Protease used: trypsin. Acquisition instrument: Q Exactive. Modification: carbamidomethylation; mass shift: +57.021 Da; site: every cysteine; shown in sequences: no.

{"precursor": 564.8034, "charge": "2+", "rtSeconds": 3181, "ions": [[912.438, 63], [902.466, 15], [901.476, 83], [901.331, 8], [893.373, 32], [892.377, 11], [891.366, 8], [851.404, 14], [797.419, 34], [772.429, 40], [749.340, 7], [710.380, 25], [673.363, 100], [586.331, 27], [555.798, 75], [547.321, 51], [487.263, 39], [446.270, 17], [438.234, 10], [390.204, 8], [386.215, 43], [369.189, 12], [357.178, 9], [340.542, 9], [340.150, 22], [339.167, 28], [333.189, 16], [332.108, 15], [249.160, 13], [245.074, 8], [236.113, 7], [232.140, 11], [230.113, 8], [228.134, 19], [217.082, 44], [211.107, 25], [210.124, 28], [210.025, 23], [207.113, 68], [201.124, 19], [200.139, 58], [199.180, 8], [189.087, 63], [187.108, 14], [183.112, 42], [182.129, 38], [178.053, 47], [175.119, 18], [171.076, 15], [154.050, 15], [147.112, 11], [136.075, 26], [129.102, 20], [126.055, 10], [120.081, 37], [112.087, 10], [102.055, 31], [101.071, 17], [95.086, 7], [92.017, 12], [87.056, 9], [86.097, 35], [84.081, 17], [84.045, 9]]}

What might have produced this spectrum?
QVEVSVTPGGR [firm, 99%]

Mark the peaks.
84.045 → immonium E-H2O
101.071 → a1
102.055 → immonium E
112.087 → immonium R-NH3
175.119 → y1
183.112 → int VT-H2O
187.108 → int VS
200.139 → a2
201.124 → int VT
210.124 → b2-H2O
211.107 → b2-NH3
228.134 → b2
232.140 → y2
339.167 → b3-H2O
340.150 → b3-NH3
357.178 → b3
369.189 → y4-NH3
386.215 → y4
438.234 → b4-H2O
487.263 → y5
555.798 → prec-H2O++
586.331 → y6
673.363 → y7
772.429 → y8
901.476 → y9

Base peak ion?
What appears at m/z 673.363 is y7, namely the last 7 residues (SVTPGGR), charge 1+.